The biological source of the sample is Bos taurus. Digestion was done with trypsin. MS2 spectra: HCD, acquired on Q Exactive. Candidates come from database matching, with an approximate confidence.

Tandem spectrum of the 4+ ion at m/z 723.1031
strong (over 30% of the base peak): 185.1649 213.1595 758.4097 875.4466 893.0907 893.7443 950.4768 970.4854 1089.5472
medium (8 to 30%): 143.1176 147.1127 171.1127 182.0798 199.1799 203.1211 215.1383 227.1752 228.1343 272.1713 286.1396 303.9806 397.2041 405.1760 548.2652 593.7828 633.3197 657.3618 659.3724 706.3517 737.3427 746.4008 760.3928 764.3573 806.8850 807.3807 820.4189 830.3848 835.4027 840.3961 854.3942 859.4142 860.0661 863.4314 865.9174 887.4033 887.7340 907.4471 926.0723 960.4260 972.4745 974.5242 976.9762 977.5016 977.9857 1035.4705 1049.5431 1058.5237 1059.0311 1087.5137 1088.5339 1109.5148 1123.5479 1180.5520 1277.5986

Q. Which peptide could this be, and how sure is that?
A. VLTSEDEYNLLSDRHFPDPIASNEK
Estimated confidence: confident

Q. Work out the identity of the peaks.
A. 147.11 y1, 185.16 a2, 213.16 b2, 548.27 y5, 758.41 y7, 806.89 y14²⁺, 807.38 y14²⁺ M+1, 830.38 y21³⁺, 859.41 y22³⁺, 863.43 y15²⁺, 893.09 y23³⁺, 970.49 y9, 976.98 y17²⁺, 1058.52 y18²⁺, 1059.03 y18²⁺ M+1, 1180.55 y20²⁺

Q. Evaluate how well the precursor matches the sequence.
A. We calculate m/z 723.1030, so the error is +0.2 ppm.

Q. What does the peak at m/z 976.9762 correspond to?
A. m/z 976.9762 corresponds to y17²⁺, i.e. the last 17 residues (NLLSDRHFPDPIASNEK), charge 2+.

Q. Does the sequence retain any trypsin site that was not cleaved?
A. Yes, 1: after R14.

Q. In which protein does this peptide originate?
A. Niban apoptosis regulator 1 (NIBAN1, F1N2F1), residues 230 to 254; it is shared, with other genes numbering 1.